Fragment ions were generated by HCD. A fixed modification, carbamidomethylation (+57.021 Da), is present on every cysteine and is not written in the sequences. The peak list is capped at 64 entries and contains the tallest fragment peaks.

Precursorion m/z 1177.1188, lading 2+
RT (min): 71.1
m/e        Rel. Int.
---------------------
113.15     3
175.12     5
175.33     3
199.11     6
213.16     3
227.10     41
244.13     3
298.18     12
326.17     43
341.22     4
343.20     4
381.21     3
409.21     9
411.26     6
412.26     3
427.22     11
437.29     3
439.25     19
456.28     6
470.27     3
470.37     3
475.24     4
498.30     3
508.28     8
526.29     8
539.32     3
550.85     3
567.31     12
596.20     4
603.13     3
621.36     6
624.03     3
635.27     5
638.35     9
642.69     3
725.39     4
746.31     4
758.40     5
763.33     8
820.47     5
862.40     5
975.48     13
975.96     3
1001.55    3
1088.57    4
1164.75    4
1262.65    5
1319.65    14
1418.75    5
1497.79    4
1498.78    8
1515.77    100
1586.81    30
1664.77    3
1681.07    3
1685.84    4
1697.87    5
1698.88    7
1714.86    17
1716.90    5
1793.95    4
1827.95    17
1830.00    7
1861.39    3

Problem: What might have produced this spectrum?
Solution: SLPEVLQAPVGSSILVQCHYR
Match confidence: high, 99%

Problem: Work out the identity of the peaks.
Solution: 175.12 is y1, 475.24 is y3, 635.27 is y4, 763.33 is y5, 862.40 is y6, 975.48 is y7, 1088.57 is y8, 1262.65 is y10, 1319.65 is y11, 1515.77 is y13, 758.40 is y13++, 1586.81 is y14, 1714.86 is y15, 1827.95 is y16, 298.18 is b3, 427.22 is b4, 526.29 is b5, 746.31 is y5-NH3, 1497.79 is y13-H2O, 1697.87 is y15-NH3, 409.21 is b4-H2O, 508.28 is b5-H2O, 621.36 is b6-H2O, 820.47 is b8-H2O, 498.30 is a5, 199.11 is PE-CO internal, 213.16 is VL internal, 227.10 is PE internal, 244.13 is VGS internal, 326.17 is PEV internal, 341.22 is VLQ internal, 412.26 is VLQA internal, 439.25 is LPEV internal, 567.31 is PEVLQ internal, 638.35 is PEVLQA internal, 1698.88 is y15-NH3 iso1

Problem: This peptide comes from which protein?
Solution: Trem-like transcript 1 protein (TREML1, Q86YW5), residues 21 to 41.

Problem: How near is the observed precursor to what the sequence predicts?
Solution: A theoretical m/z of 1177.1203 puts the error at -1.3 ppm.